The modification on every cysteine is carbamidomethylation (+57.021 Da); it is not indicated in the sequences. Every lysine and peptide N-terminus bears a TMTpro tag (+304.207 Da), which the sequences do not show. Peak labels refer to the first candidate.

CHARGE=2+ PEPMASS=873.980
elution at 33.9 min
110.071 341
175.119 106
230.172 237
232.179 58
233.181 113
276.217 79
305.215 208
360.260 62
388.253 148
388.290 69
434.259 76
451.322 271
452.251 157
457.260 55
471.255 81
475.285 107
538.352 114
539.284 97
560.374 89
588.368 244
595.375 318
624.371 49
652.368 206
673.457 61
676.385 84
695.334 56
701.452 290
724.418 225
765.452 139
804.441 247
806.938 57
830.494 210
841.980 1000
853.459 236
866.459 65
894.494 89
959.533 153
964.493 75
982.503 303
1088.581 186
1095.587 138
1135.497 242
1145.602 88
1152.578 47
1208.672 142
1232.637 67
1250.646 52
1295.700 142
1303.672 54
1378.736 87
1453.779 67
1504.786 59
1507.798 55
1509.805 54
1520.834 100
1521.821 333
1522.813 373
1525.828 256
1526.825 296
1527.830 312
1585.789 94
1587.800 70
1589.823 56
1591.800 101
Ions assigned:
451.322: y1 +K
538.352: y2 +S
595.375: y3 +G
724.418: y4 +E
853.459: y5 +E
982.503: y6 +E
1095.587: y7 +I
1208.672: y8 +L
1295.700: y9 +S
452.251: b1 +M[Oxidation]
539.284: b2 +S
652.368: b3 +L
765.452: b4 +I
894.494: b5 +E
1152.578: b7 +EE
964.493: y6-H2O
475.285: b2-CH4SO
588.368: b3-CH4SO
701.452: b4-CH4SO
830.494: b5-CH4SO
959.533: b6-CH4SO
1088.581: b7-CH4SO
1145.602: b8-CH4SO
1232.637: b9-CH4SO
624.371: a3
841.980: p-CH4SO++
305.215: tag ion
Call: M[Oxidation]SLIEEEGSK
Probability correct: 0.99
Not ruled out: nothing close
Modifications: oxidation on M1; Formula: C62[13C]14H129N13[15N]4O26S; Calculated monoisotopic mass: 1745.9366 Da; Backbone bonds with an ion: 9 of 9; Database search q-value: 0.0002; Source protein: Glycogen phosphorylase, liver form (PYGL, P06737); Residues the ladder does not order: none

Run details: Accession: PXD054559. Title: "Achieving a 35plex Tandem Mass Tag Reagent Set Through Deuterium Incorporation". The biological source of the sample is Homo sapiens. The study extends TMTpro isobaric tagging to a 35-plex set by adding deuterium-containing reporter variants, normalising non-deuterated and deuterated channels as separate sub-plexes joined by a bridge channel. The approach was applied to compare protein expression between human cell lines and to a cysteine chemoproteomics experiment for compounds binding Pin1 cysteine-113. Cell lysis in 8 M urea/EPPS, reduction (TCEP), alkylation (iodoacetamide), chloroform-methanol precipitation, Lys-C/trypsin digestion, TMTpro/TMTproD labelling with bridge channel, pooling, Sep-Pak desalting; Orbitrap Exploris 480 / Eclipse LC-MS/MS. Recorded for this sample: material: cells. The proteins were cleaved with trypsin. The fragments were produced by HCD.